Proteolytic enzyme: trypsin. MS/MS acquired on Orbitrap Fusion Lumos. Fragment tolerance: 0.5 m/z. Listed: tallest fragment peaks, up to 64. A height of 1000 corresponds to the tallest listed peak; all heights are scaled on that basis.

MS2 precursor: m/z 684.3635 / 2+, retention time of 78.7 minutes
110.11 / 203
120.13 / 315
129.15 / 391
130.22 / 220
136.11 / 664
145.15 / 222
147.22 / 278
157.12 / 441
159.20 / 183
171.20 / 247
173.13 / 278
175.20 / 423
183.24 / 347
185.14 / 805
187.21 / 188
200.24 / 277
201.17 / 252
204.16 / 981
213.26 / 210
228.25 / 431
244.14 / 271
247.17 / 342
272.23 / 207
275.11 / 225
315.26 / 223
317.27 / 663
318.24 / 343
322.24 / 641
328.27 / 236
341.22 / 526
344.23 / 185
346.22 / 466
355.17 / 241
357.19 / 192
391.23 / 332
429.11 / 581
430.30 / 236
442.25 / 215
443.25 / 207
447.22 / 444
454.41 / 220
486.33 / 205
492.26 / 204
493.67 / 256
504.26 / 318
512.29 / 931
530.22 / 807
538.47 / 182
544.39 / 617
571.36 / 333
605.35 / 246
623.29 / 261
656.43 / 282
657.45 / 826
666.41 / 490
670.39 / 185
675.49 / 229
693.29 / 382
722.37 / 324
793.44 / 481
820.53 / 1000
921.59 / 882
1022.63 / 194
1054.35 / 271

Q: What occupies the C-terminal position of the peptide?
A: K (lysine).

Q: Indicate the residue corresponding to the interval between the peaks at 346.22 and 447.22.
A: The gap comes to 101.00. The residue that fits is threonine (T), residue mass 101.05.

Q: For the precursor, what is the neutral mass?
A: 1366.712 Da; that is (m/z − 1.00728) times 2.

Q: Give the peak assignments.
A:
147.22 → y1
204.16 → y2
317.27 → y3
430.30 → y4
544.39 → y5
657.45 → y6
820.53 → y7
921.59 → y8
1022.63 → y9
512.29 → y9^2
275.11 → b2
346.22 → b3
447.22 → b4
129.15 → y1-H2O
187.21 → y2-NH3
538.47 → y10-H2O^2
328.27 → b3-H2O
429.11 → b4-H2O
530.22 → b5-H2O
693.29 → b6-H2O
247.17 → a2
675.49 → p-H2O^2
136.11 → imm Y

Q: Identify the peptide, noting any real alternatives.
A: {"(-17.03)-QYATTYINIIGK": "99%"}

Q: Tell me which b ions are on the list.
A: b2, b3 and b4.

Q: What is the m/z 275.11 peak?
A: The ion at m/z 275.11 is b2, corresponding to the first 2 residues (QY), charge 1+.